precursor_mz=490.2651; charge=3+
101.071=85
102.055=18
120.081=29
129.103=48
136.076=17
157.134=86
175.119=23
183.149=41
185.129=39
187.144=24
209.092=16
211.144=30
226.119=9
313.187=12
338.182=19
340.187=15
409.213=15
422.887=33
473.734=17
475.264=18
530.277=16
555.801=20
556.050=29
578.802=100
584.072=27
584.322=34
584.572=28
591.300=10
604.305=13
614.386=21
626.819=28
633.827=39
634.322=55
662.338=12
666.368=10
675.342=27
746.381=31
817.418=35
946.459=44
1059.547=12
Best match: ALQPLEAAAEGKDR
Confidence: 99%
Next best: none close
Matched intensity: 66%
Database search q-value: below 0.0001
Measured neutral mass: 1467.773 Da
Assignments:
578.802,y11 2+
157.134,a2
101.071,Imm-Q
634.322,y12-NH3 2+
946.459,y9
183.149,internal PL-CO
633.827,y12-H2O 2+
185.129,b2
817.418,y8
746.381,y7
211.144,internal PL
675.342,y6
175.119,y1
102.055,Imm-E
475.264,y4
473.734,y9 2+
530.277,y10 2+
409.213,y8 2+
340.187,internal PLE
604.305,y5
1059.547,y10
313.187,b3
226.119,internal QP

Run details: Conditions of this sample: material: tempeh; extract: SDS lysate, S-Trap tryptic peptides. The proteins underwent trypsin digestion. The instrument was Orbitrap Exploris 480, and the fragmentation method was HCD.